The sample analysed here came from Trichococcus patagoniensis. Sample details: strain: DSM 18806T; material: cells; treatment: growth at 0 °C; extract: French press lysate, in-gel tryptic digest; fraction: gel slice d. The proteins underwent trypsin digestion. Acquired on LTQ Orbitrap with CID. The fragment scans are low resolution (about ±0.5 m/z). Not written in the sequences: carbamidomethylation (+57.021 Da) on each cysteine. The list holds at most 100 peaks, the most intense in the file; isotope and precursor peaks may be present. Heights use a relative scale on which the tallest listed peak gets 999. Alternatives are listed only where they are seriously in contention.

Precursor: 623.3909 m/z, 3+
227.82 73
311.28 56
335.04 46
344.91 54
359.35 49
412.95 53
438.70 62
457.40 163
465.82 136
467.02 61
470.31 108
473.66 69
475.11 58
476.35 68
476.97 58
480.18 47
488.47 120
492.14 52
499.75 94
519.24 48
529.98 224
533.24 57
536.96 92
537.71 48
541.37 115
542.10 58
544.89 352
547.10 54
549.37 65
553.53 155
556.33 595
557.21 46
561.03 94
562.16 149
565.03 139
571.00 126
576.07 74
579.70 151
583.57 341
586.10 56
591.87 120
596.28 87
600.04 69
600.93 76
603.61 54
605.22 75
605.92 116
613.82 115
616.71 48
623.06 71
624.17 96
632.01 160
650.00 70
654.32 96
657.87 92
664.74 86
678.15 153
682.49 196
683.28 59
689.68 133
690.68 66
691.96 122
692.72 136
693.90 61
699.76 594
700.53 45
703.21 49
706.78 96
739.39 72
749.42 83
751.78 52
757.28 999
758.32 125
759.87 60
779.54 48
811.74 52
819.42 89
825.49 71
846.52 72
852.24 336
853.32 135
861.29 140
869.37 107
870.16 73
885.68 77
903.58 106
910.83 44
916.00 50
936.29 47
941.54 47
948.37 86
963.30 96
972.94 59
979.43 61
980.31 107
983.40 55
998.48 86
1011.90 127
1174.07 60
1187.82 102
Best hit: VKIVSSIASLIGETPIIK
Match confidence: 90%
Modifications: none
Precursor mass error: +6.1 ppm
Share of listed intensity explained: 25%
Bond coverage: 3 of 17
From protein: Cysteine synthase (C8U37_10336, A0A2T5IP97)
Position in protein: 2-19
Order not fixed by the main ion series: V1-L10, G12-T14, P15-K18
Fragment assignments:
* 470.31 = y4
* 499.75 = b10++
* 556.33 = b11++
* 682.49 = y6-H2O
* 699.76 = b14++
* 757.28 = y7
* 758.32 = y7 isotope
* 998.48 = b10